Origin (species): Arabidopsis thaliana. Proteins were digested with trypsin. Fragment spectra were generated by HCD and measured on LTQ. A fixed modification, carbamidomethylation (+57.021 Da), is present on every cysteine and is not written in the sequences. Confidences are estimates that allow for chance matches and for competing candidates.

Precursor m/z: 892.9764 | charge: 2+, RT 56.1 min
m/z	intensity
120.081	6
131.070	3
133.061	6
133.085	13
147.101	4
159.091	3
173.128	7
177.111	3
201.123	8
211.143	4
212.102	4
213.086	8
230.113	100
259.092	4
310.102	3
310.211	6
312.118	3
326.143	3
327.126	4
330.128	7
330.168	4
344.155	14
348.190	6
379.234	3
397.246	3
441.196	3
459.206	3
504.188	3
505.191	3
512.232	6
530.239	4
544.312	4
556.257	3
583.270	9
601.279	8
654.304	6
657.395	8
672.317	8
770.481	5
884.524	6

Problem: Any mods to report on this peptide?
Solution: None to report.

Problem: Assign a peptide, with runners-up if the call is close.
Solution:
1) SLEEAAAPLVSFLLNPN (99%)

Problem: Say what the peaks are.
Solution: 120.081 Imm-F | 133.061 y1 | 173.128 a2 | 201.123 b2 | 211.143 PL internal | 212.102 y2-H2O | 213.086 y2-NH3 | 230.113 y2 | 259.092 EE internal | 310.211 PLV internal | 312.118 EEA-H2O internal | 326.143 y3-H2O | 327.126 y3-NH3 | 330.128 EEA internal | 330.168 b3 | 344.155 y3 | 348.190 SFL internal | 397.246 PLVS internal | 441.196 b4-H2O | 459.206 b4 | 512.232 b5-H2O | 530.239 b5 | 544.312 PLVSF internal | 583.270 b6-H2O | 601.279 b6 | 654.304 b7-H2O | 657.395 PLVSFL internal | 672.317 b7

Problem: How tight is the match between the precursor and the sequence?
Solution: Calculated m/z: 892.9751; error: +1.5 ppm.

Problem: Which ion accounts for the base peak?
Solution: m/z: 230.113 | Ion: y2 | Description: the last 2 residues (PN), charge 1+

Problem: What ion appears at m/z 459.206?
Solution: The peak at m/z 459.206 is assigned to b4, which represents the first 4 residues (SLEE), charge 1+.